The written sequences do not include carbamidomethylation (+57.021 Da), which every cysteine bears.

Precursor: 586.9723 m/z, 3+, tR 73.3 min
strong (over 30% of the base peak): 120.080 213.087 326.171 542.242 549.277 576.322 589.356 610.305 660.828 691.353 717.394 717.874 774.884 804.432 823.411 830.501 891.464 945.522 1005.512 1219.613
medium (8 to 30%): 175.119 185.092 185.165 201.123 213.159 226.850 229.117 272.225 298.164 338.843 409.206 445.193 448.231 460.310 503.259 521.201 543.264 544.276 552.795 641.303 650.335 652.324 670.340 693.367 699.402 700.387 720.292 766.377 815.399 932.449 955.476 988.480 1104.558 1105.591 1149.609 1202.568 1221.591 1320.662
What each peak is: [(691.353, "y5+"), (1005.512, "y8+"), (213.087, "internal-PD"), (774.884, "y13++"), (660.828, "y11++"), (549.277, "y14+++"), (542.242, "internal-PDLTD"), (576.322, "y4+"), (891.464, "y7+"), (1219.613, "y10+"), (804.432, "y6+"), (610.305, "y10++"), (326.171, "b3+"), (823.411, "y14++"), (552.795, "y9++"), (448.231, "y3+"), (1320.662, "y11+"), (201.123, "internal-SI"), (988.480, "y8-NH3+"), (1104.558, "y9+"), (229.117, "internal-DL"), (503.259, "y8++"), (652.324, "y11-NH3++"), (175.119, "y1+"), (766.377, "y13-NH3++"), (445.193, "internal-DLTD"), (544.276, "y9-NH3++"), (185.092, "internal-PD-CO"), (1202.568, "y10-NH3+"), (955.476, "b9+")]
Call: IPDLTDVNSIDKWSR, probability 0.99
Monoisotopic mass: 1757.8948 Da
Error: +0.1 ppm
Intensity explained: 63%
From protein: Gamma-aminobutyric acid receptor subunit beta-1 (Gabrb1, P15431)
Position in protein: 440-454
Neutral mass: 1757.895 Da
Stretches of unproven order: W13-S14

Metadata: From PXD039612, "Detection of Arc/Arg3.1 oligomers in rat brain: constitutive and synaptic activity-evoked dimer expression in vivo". The analysed material came from Rattus norvegicus. DSG-crosslinked tissue lysates immunoprecipitated (anti-Arc antibody or nanobody), SDS-PAGE, Coomassie-stained bands excised, in-gel trypsin digest; nanoLC C18 with Exploris 480, FAIMS (CV -45/-65 V), DDA. The digestion used trypsin. MS/MS on Orbitrap Exploris 480, fragmentation by HCD.